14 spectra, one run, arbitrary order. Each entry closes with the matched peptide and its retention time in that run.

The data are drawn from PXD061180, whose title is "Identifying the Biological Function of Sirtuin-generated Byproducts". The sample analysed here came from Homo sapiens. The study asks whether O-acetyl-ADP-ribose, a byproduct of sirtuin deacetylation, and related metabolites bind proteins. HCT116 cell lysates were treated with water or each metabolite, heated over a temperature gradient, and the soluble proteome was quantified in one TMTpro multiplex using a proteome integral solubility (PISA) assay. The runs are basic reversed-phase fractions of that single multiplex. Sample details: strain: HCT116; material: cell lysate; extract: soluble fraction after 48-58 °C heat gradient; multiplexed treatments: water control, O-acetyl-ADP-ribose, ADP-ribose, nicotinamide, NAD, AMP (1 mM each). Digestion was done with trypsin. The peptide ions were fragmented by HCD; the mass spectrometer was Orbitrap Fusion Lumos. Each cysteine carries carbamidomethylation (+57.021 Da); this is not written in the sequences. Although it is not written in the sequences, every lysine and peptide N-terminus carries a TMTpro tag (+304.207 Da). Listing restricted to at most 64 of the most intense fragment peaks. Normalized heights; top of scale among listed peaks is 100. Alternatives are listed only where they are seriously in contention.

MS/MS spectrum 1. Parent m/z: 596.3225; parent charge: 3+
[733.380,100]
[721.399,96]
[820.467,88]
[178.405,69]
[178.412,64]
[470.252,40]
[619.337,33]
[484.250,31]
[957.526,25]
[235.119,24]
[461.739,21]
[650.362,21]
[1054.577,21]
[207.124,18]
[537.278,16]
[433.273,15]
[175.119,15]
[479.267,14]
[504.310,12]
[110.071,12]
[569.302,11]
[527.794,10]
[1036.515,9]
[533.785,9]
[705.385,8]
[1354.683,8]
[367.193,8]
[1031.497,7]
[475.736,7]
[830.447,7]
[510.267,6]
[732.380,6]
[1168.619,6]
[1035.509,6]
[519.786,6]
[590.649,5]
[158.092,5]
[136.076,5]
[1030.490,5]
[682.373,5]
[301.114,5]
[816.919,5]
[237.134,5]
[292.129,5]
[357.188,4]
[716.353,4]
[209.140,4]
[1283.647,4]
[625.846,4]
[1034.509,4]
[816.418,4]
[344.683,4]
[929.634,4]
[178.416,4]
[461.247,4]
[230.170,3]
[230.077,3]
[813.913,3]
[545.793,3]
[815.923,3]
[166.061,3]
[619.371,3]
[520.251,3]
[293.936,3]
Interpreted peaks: 110.071 H immonium, 136.076 Y immonium, 158.092 y1-NH3, 175.119 y1, 207.124 int(PH-CO), 209.140 int(HV-CO), 230.077 int(DN), 235.119 int(PH), 237.134 int(HV), 292.129 int(YQ), 301.114 int(ADN), 357.188 y3-NH3, 433.273 b1, 475.736 b6-NH3++, 479.267 y8++, 484.250 b6++, 504.310 b2, 520.251 y4-NH3, 527.794 y9++, 533.785 b7++, 537.278 y4, 569.302 b8++, 590.649 precursor-NH3+++, 619.337 b3, 625.846 b9++, 650.362 y5, 705.385 a4, 716.353 b4-NH3, 721.399 y6, 733.380 b4, 820.467 y7, 957.526 y8, 1054.577 y9, 1168.619 y10, 1283.647 y11, 1354.683 y12
Putative peptide: QADNPHVALYQAR
Est. probability: 99%
Recorded at 12.0 min

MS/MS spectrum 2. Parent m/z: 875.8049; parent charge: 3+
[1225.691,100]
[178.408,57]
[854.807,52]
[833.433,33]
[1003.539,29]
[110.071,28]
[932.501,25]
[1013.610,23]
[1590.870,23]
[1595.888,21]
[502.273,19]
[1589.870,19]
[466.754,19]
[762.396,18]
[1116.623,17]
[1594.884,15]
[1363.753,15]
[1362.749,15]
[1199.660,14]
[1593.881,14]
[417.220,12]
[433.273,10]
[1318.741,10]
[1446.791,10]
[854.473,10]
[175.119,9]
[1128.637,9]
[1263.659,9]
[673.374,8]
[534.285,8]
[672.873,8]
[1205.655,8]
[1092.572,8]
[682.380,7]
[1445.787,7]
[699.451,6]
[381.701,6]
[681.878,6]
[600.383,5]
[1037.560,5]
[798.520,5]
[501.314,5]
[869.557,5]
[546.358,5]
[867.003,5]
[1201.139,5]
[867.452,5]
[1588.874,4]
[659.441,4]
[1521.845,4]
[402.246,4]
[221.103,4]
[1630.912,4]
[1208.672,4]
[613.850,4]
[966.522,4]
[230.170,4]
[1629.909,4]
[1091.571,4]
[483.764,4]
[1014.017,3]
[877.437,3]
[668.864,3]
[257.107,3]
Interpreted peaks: 110.071 H immonium, 175.119 y1, 402.246 y3, 501.314 y4, 534.285 b2, 600.383 y5, 672.873 y13-H2O++, 673.374 y13-H2O++ isotope, 681.878 y13++, 682.380 y13++ isotope, 699.451 y6, 762.396 b4, 798.520 y7, 833.433 b5, 854.473 precursor-CH4SO+++, 869.557 y8, 932.501 b6, 1003.539 b7, 1013.610 y10, 1037.560 y20-H2O++, 1116.623 b8, 1128.637 y11, 1199.660 b9-CH4SO, 1208.672 y12-NH3, 1225.691 y12, 1263.659 b9, 1362.749 y13, 1363.753 y13 isotope, 1445.787 y14-CH4SO, 1446.791 y14-CH4SO isotope, 1629.909 y16-CH4SO, 1630.912 y16-CH4SO isotope
Putative peptide: NDLDAVALM[+15.9949]HPDGSAVVVVLNR
Est. probability: 99%
Recorded at 65.3 min

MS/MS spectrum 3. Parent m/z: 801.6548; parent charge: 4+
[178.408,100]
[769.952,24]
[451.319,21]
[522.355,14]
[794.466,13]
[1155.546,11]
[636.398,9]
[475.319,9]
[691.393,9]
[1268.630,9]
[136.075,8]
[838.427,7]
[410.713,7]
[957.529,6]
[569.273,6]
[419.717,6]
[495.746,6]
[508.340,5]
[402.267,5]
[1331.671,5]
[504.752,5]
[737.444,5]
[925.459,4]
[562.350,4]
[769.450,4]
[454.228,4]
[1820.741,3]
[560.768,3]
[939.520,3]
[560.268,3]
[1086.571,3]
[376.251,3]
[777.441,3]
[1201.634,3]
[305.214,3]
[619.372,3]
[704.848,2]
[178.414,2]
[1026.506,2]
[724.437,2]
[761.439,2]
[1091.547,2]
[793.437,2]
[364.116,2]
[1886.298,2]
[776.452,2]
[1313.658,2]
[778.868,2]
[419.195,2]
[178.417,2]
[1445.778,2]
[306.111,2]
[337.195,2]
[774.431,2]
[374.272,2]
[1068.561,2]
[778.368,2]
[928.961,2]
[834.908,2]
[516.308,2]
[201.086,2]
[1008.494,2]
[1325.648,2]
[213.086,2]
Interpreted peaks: 136.075 Y immonium, 201.086 int(AE), 305.214 cleaved tag, 306.111 int(GTM[+15.9949]), 364.116 int(SEM[+15.9949]), 376.251 b1, 419.195 int(IGTM[+15.9949]), 451.319 y1, 475.319 b2, 522.355 y2, 562.350 b3, 619.372 y3-NH3, 636.398 y3, 691.393 b4, 737.444 y4, 774.431 b5-CH4SO, 776.452 y5-H2O, 777.441 y5-NH3, 794.466 y5, 838.427 b5, 925.459 b6, 939.520 y6-H2O, 957.529 y6, 1008.494 b7-H2O, 1026.506 b7, 1068.561 y7-H2O, 1086.571 y7, 1091.547 b8-CH4SO, 1155.546 b8, 1268.630 b9, 1313.658 y10-H2O, 1325.648 b10, 1331.671 y10
Putative peptide: AVSEM[+15.9949]STEIGTM[+15.9949]ISVSSAEYGTNAK
Est. probability: 99%
Recorded at 45.5 min

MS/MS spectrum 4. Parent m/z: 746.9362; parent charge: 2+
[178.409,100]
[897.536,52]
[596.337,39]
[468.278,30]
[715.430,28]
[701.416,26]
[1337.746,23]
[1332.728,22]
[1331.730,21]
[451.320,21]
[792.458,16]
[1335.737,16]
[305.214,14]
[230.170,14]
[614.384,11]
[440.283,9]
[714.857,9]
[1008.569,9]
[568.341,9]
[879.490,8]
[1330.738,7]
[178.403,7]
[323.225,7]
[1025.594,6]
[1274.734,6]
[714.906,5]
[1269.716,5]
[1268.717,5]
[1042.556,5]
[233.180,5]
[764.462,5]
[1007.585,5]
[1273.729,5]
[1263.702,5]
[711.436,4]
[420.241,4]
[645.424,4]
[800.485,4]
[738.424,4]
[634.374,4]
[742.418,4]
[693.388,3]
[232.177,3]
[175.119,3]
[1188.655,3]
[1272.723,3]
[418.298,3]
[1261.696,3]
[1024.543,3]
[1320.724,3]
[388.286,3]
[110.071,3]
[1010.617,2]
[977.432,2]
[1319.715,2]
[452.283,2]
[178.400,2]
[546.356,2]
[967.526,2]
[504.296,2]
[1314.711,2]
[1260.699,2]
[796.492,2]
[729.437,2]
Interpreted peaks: 305.214 cleaved tag, 440.283 a1, 451.320 y1, 468.278 b1, 504.296 y6-H2O++, 568.341 a2, 596.337 b2, 614.384 y2, 693.388 b3, 701.416 y3, 738.424 precursor-NH3++, 764.462 a4, 792.458 b4, 800.485 y4, 879.490 b5, 897.536 y5, 1007.585 y6-H2O, 1008.569 y6-NH3, 1024.543 b6-H2O, 1025.594 y6, 1042.556 b6
Putative peptide: YQPVSYK
Est. probability: 99%
Recorded at 21.2 min

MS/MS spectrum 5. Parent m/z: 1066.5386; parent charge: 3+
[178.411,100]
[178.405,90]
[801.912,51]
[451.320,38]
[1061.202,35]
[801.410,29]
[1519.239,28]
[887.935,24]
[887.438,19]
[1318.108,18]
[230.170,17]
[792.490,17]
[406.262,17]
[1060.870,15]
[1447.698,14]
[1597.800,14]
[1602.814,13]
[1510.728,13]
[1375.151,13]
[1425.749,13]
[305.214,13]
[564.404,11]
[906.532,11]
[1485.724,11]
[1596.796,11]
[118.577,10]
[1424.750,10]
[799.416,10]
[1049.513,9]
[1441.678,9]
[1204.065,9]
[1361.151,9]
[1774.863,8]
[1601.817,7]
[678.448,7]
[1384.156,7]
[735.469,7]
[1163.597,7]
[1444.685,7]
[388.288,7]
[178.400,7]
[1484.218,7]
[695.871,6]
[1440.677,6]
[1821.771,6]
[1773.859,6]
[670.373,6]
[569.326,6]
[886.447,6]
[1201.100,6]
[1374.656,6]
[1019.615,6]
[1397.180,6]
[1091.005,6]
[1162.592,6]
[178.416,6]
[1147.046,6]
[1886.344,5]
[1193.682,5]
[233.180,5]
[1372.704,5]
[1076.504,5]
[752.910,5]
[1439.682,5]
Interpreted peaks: 305.214 cleaved tag, 406.262 b1, 451.320 y1, 564.404 y2, 569.326 b2, 670.373 b3, 678.448 y3, 735.469 y4, 792.490 y5, 799.416 b4, 801.410 b11++, 801.912 b11++ isotope, 886.447 b5, 887.438 b13++, 887.935 b13++ isotope, 906.532 y6, 1019.615 y7, 1049.513 b6, 1060.870 precursor-NH3+++, 1061.202 precursor-NH3+++ isotope, 1162.592 b7, 1163.597 b7 isotope, 1193.682 y9, 1372.704 b9-NH3, 1424.750 y11, 1425.749 y11 isotope, 1596.796 y13, 1597.800 y13 isotope, 1601.817 b11, 1602.814 b11 isotope, 1773.859 b13, 1774.863 b13 isotope
Putative peptide: TYTESYIARPDGDCASSLNGGNIK
Est. probability: 99%
Recorded at 34.4 min

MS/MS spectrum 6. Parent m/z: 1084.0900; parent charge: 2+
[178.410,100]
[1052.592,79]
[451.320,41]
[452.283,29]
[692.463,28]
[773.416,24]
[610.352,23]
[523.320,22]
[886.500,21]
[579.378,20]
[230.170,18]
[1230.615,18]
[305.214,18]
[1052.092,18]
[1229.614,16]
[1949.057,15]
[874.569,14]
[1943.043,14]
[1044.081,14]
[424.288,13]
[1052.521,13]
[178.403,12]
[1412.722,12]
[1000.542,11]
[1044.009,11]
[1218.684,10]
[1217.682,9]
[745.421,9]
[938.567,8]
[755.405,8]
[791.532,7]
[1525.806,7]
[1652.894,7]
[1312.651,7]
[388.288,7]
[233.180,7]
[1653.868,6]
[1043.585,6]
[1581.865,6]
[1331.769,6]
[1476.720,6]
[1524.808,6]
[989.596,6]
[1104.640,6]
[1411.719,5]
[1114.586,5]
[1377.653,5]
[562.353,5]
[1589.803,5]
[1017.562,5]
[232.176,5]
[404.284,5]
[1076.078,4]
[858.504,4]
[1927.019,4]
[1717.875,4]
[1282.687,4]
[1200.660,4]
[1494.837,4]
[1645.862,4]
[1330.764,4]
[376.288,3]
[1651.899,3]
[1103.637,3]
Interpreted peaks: 305.214 cleaved tag, 424.288 a1, 451.320 y1, 452.283 b1, 523.320 b2, 562.353 y2-NH3, 579.378 y2, 610.352 b3, 692.463 y3, 745.421 a4, 755.405 b4-H2O, 773.416 b4, 791.532 y4, 858.504 a5, 874.569 y5-CH4SO, 886.500 b5, 938.567 y5, 989.596 y6-CH4SO, 1000.542 b6, 1052.092 precursor-CH4SO++, 1103.637 y7-CH4SO, 1114.586 b7, 1217.682 y8-CH4SO, 1218.684 y8-CH4SO isotope, 1229.614 b8, 1230.615 b8 isotope, 1312.651 b9-CH4SO, 1330.764 y9-CH4SO, 1411.719 b10-CH4SO, 1524.808 b11-CH4SO, 1525.806 b11-CH4SO isotope, 1651.899 y12-CH4SO
Putative peptide: FASYINNDM[+15.9949]VLQK
Est. probability: 99%
Recorded at 58.9 min

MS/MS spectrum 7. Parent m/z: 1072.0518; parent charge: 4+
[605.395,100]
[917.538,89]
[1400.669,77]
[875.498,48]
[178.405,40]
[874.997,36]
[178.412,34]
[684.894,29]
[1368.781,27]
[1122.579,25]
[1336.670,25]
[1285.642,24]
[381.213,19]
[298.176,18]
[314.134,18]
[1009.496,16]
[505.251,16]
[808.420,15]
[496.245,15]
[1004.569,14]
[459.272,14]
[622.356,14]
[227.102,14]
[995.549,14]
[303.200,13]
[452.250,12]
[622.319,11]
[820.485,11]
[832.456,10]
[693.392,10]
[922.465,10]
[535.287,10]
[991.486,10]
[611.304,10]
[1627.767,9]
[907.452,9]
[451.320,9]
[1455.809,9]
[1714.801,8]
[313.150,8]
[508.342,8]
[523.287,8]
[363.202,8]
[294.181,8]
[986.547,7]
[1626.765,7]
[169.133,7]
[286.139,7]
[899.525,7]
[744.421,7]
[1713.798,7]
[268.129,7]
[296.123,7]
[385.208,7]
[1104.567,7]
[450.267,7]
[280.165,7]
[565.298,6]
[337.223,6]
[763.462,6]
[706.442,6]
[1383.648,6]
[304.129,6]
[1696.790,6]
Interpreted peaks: 227.102 int(PE), 280.165 int(PVT-H2O), 286.139 int(VAD), 294.181 int(PPV), 296.123 int(PES-H2O), 298.176 int(PVT), 303.200 y3++, 313.150 int(PGGT), 314.134 int(PES), 381.213 int(SPPV), 385.208 int(SPVT), 450.267 y7-H2O++, 451.320 y1, 452.250 int(PGPLS), 459.272 y7++, 508.342 y2, 523.287 b2, 535.287 int(PGSPPV), 605.395 y3, 611.304 int(PESPVT), 622.356 b3, 684.894 y12++, 693.392 b4, 706.442 y4, 744.421 b5-CH4SO, 763.462 y5, 808.420 b5, 820.485 y6, 874.997 y16++, 875.498 y16++ isotope, 899.525 y7-H2O, 917.538 y7, 922.465 b6, 991.486 b7-H2O, 995.549 y19++, 1004.569 y8, 1009.496 b7, 1104.567 b8-H2O, 1122.579 b8, 1285.642 b9, 1336.670 b10-CH4SO, 1368.781 y12, 1383.648 b10-NH3, 1400.669 b10, 1455.809 y13, 1626.765 b12, 1627.767 b12 isotope, 1713.798 b13, 1714.801 b13 isotope
Putative peptide: AM[+15.9949]VADNSLYDPESPVTPSTPGSPPVSPGPLSPGGTPGK
Est. probability: 99%
Recorded at 68.2 min

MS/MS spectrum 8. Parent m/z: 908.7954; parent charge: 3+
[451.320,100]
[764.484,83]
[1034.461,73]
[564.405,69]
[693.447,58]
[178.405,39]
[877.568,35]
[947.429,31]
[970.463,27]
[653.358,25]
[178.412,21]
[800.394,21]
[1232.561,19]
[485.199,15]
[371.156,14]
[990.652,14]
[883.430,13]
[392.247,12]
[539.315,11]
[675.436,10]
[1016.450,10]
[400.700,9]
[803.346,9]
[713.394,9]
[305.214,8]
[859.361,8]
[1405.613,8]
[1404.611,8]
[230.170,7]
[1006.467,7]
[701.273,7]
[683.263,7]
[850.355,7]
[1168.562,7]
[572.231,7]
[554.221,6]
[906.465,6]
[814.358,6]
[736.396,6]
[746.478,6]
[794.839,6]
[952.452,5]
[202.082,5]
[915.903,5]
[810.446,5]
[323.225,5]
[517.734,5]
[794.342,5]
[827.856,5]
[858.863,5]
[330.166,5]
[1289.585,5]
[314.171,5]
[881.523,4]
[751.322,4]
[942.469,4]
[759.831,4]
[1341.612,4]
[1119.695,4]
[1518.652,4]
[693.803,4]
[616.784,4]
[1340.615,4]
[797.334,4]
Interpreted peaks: 202.082 int(NS), 305.214 cleaved tag, 314.171 int(LAE), 330.166 int(SEL), 371.156 int(PTGD), 392.247 b1, 451.320 y1, 485.199 int(PTGDN), 539.315 b2, 564.405 y2, 572.231 int(PTGDNS), 653.358 b3, 675.436 y3-H2O, 693.447 y3, 736.396 b4-CH4SO, 746.478 y4-H2O, 764.484 y4, 800.394 b4, 877.568 y5, 883.430 b5-CH4SO, 947.429 b5, 970.463 b6-CH4SO, 990.652 y6, 1006.467 a6, 1016.450 b6-H2O, 1034.461 b6, 1119.695 y7, 1168.562 b8-CH4SO, 1232.561 b8, 1289.585 b9, 1340.615 b10-CH4SO, 1341.612 b10-CH4SO isotope, 1404.611 b10, 1405.613 b10 isotope, 1518.652 b11
Putative peptide: SFNM[+15.9949]M[+15.9949]SPTGDNSELLAEIK
Est. probability: 99%
Recorded at 64.0 min

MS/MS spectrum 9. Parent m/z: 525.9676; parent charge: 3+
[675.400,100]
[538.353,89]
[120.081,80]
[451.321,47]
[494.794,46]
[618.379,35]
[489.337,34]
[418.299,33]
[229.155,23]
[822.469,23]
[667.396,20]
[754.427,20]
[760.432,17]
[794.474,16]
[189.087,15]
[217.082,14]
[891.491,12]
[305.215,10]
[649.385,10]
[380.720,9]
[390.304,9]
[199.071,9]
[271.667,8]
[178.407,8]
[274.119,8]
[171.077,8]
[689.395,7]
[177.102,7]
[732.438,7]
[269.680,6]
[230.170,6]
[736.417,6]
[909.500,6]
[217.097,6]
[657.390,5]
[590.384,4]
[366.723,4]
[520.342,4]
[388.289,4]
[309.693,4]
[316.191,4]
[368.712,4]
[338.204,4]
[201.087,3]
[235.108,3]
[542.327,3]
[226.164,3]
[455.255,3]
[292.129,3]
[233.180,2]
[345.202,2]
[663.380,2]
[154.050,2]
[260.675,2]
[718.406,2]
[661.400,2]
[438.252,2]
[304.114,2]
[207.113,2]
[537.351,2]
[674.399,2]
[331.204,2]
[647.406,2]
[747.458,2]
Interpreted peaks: 120.081 F immonium, 189.087 int(SE-CO), 199.071 int(SE-H2O), 201.087 int(AE), 207.113 int(FS-CO), 217.082 int(SE), 217.097 int(FS-H2O), 226.164 y1++, 235.108 int(FS), 260.675 y2-H2O++, 269.680 y2++, 274.119 int(GFS-H2O), 292.129 int(GFS), 304.114 int(SES), 305.215 cleaved tag, 368.712 y4-H2O++, 390.304 a1, 418.299 b1, 451.321 y1, 489.337 b2, 520.342 y2-H2O, 538.353 y2, 590.384 a3, 618.379 b3, 647.406 a4, 649.385 y3-H2O, 657.390 b4-H2O, 667.396 y3, 675.400 b4, 736.417 y4-H2O, 754.427 y4, 794.474 a5, 822.469 b5, 891.491 b6-H2O, 909.500 b6
Putative peptide: IAEGFSESK
Est. probability: 99%
Recorded at 30.3 min

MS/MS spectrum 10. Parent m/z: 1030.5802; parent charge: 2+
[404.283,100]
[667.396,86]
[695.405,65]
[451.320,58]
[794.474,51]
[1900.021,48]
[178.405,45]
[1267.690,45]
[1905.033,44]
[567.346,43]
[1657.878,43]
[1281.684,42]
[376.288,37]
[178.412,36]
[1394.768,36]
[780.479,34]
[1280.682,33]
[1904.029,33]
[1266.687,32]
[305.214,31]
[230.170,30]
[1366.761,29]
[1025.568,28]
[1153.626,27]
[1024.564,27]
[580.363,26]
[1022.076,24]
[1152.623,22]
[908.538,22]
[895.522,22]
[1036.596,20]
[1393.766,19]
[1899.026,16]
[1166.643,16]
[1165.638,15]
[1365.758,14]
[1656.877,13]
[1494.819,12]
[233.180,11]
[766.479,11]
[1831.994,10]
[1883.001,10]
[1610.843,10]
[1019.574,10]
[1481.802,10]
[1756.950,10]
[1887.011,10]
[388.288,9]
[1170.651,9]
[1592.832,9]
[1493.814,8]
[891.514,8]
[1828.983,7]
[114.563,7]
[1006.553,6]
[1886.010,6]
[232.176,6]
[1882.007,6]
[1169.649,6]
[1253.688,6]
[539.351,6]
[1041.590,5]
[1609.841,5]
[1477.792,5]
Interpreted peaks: 305.214 cleaved tag, 376.288 a1, 404.283 b1, 451.320 y1, 539.351 a2, 567.346 b2, 580.363 y2, 667.396 y3, 695.405 b3, 766.479 a4, 780.479 y4, 794.474 b4, 891.514 y5-NH3, 895.522 b5, 908.538 y5, 1006.553 b6-H2O, 1019.574 y6-NH3, 1022.076 precursor-NH3++, 1024.564 b6, 1025.568 b6 isotope, 1036.596 y6, 1152.623 b7, 1153.626 b7 isotope, 1165.638 y7, 1166.643 y7 isotope, 1266.687 y8, 1267.690 y8 isotope, 1280.682 b8, 1281.684 b8 isotope, 1365.758 y9, 1393.766 b9, 1493.814 y10, 1494.819 y10 isotope, 1609.841 b11, 1656.877 y11
Putative peptide: VYQVTEQQISEK
Est. probability: 99%
Recorded at 35.1 min

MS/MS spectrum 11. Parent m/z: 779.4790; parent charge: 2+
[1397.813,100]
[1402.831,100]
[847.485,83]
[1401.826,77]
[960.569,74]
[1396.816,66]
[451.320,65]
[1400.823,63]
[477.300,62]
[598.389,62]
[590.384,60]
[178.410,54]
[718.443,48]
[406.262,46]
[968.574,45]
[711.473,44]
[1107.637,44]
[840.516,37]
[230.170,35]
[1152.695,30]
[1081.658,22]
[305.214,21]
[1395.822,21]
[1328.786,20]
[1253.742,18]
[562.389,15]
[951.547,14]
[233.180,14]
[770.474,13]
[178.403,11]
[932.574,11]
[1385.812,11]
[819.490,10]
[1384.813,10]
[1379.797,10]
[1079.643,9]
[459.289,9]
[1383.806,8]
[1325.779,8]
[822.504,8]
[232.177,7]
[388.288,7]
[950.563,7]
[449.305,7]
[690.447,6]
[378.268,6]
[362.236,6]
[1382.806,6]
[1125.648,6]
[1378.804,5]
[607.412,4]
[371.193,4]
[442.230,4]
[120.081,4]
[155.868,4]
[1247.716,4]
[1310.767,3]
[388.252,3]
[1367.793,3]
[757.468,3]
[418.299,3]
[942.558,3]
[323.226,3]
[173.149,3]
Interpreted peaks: 120.081 F immonium, 305.214 cleaved tag, 371.193 int(DLAA), 378.268 a1, 406.262 b1, 449.305 a2, 451.320 y1, 459.289 b2-H2O, 477.300 b2, 562.389 a3, 590.384 b3, 598.389 y2, 770.474 precursor-H2O++, 932.574 a7, 942.558 b7-H2O, 950.563 y6-H2O, 951.547 y6-NH3, 960.569 b7, 968.574 y6, 1079.643 a8, 1081.658 y7, 1107.637 b8, 1152.695 y8
Putative peptide: TALDLAAFK
Est. probability: 90%
Recorded at 69.1 min

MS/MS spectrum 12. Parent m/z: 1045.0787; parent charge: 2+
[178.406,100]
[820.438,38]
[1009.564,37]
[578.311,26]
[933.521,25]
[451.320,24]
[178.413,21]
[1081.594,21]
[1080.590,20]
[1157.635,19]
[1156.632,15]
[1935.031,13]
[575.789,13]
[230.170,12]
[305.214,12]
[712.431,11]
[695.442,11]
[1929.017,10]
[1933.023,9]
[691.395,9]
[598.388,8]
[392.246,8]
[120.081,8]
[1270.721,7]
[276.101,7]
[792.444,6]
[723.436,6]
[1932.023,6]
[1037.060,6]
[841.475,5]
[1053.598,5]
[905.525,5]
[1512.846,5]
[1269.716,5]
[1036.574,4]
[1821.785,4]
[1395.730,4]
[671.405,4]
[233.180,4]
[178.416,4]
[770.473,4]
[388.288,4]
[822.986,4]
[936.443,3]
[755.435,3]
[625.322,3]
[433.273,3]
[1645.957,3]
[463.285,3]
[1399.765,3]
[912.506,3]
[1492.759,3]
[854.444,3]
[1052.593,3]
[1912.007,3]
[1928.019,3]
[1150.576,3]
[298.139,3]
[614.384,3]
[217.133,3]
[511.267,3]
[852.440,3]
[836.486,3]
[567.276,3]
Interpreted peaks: 120.081 F immonium, 298.139 int(PAE), 305.214 cleaved tag, 392.246 b1, 451.320 y1, 463.285 b2, 578.311 b3, 598.388 y2, 691.395 b4, 712.431 y3, 792.444 a5, 820.438 b5, 841.475 y4, 905.525 a6, 912.506 y5, 933.521 b6, 1009.564 y6, 1052.593 a7, 1080.590 b7, 1081.594 b7 isotope, 1156.632 y7, 1157.635 y7 isotope, 1269.716 y8
Putative peptide: SADLEIFPAENFK
Est. probability: 99%
Recorded at 80.4 min

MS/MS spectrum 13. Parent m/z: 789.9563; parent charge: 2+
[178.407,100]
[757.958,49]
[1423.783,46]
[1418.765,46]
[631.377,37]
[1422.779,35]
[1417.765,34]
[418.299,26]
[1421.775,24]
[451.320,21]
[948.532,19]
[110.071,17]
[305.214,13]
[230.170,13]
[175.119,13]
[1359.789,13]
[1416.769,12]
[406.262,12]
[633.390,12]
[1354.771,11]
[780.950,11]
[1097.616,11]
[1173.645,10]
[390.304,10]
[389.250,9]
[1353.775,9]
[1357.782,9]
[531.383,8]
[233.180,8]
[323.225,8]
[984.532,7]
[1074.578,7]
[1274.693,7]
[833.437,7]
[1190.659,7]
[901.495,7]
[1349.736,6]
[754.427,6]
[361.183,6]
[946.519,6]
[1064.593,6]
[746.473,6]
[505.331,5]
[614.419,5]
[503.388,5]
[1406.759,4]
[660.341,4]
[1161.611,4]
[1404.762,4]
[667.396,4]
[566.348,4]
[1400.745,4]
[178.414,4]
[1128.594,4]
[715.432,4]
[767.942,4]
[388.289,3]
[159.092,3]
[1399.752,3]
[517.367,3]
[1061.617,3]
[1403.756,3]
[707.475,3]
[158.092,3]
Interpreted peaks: 158.092 y1-NH3, 175.119 y1, 305.214 cleaved tag, 389.250 y3, 406.262 b1, 505.331 b2, 631.377 y5, 633.390 b3, 746.473 b4, 780.950 precursor-H2O++, 833.437 y7, 946.519 y8, 948.532 b6, 1061.617 b7, 1074.578 y9, 1173.645 y10, 1190.659 b8
Putative peptide: TVQISDLETLR
Est. probability: 99%
Recorded at 51.8 min

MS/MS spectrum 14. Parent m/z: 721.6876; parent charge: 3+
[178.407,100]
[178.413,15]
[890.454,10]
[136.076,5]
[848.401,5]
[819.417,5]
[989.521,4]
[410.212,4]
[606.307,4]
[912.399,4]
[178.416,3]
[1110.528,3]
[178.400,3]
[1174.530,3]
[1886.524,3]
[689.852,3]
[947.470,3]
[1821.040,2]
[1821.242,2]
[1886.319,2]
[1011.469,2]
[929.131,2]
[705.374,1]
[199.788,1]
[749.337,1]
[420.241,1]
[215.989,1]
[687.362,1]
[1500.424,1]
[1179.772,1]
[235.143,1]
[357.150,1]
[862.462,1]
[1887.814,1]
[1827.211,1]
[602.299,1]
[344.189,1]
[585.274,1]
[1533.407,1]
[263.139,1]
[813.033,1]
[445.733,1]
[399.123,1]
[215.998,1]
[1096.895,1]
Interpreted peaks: 136.076 Y immonium, 420.241 b1, 585.274 y5-NH3, 602.299 y5, 606.307 b3, 687.362 b4-H2O, 705.374 b4, 749.337 y6, 819.417 b6, 848.401 y7-CH4SO, 862.462 a7, 890.454 b7, 912.399 y7, 947.470 y8-CH4SO, 989.521 b8, 1011.469 y8, 1110.528 y9-CH4SO, 1174.530 y9
Putative peptide: DGEVGGAVYVYM[+15.9949]NQQGR
Est. probability: 99%
Recorded at 22.8 min